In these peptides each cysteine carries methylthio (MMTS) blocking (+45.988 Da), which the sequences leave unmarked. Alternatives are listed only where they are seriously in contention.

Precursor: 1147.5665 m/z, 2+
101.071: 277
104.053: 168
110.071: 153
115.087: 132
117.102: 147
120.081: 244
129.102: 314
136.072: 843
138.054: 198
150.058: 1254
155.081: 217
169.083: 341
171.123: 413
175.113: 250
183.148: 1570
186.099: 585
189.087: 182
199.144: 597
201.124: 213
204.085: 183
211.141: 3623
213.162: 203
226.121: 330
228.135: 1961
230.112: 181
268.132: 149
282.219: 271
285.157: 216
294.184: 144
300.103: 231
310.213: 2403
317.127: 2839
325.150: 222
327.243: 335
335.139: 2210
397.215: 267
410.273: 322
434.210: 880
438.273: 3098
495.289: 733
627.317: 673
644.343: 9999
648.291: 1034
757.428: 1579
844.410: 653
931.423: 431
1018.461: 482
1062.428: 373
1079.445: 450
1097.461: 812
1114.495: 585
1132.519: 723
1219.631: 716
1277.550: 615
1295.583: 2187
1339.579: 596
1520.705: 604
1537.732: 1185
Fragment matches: imm(Q) (101.071), imm(M) (104.053), y1 (150.058), b2 (199.144), int. LS (201.124), int. VQ (228.135), int. VQG (285.157), int. PLV (310.213), y3-H2O (317.127), y3 (335.139), y4 (434.210), int. PLVQ (438.273), y6-NH3 (627.317), y6 (644.343), y7 (757.428), b8 (844.410), b9 (931.423), b10 (1018.461), b11-H2O (1114.495), b11 (1132.519), b12-H2O (1277.550), b12 (1295.583), b14-NH3 (1520.705), b14 (1537.732)
Candidate sequences:
1. VVLSESNDSSNYLEIPLVQGM - confident, 99%
Mods: none; Chemical formula: C99H160N24O36S; Calculated mass: 2293.1148 Da; Mass error: +1.6 ppm; Backbone bonds with an ion: 11 of 20; Taxon: Saccharomyces cerevisiae; Precursor neutral mass: 2293.118 Da; Cleavage: one end was not made by the enzyme; Residues whose order the peaks leave open: L3-D8, L13-E14, P16-L17, Q19-G20

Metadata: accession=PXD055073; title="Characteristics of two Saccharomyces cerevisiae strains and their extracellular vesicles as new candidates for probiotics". The specimen is from Saccharomyces cerevisiae. The sample: material: extracellular vesicles. The digesting enzyme was trypsin. Data acquired on Q Exactive.